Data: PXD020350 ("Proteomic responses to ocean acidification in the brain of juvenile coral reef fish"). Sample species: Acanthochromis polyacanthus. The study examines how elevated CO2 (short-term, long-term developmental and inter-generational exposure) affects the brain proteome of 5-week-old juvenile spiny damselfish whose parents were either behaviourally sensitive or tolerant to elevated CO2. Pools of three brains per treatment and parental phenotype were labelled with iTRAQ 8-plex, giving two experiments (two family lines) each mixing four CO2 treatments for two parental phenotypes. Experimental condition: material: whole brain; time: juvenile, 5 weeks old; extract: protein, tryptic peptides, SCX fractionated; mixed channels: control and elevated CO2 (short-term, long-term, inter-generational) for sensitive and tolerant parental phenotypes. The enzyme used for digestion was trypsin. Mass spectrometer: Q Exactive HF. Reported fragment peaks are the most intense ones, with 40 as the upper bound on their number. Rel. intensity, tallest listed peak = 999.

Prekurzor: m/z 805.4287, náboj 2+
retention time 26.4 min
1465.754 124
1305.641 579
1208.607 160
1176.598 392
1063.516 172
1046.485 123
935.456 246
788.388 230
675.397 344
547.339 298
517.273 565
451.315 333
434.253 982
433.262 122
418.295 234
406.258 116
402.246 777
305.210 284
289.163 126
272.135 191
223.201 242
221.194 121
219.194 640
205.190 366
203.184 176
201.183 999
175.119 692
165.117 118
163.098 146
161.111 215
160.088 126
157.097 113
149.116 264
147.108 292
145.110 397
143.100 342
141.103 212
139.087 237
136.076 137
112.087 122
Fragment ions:
- y1 +R, 175.119
- y2 +N, 289.163
- y3 +I, 402.246
- y4 +D, 517.273
- y7 +GVD, 788.388
- y8 +F, 935.456
- y9 +Q, 1063.516
- y10 +L, 1176.598
- b1 +[+304.2054]-E, 434.253
- b2 +L, 547.339
- b3 +Q, 675.397
- b8, 1208.607
- y2-NH3, 272.135
- y9-NH3, 1046.485
- a1, 406.258
- int GV, 157.097
- imm(R-NH3), 112.087
- intact tag, 305.210
Hits:
1. [+304.2054]-ELQFGVDDINR - firm, 99%
Modifications: an iTRAQ 8-plex tag on the N-terminus
Calculated mass: 1608.8414 Da
Intensity explained: 48%
Cleavages seen: 8 of 10
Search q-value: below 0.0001
Protein: Ankyrin 1, erythrocytic b (ANK1, A0A3Q1FFC6)
Residues the ladder does not order: G5-D7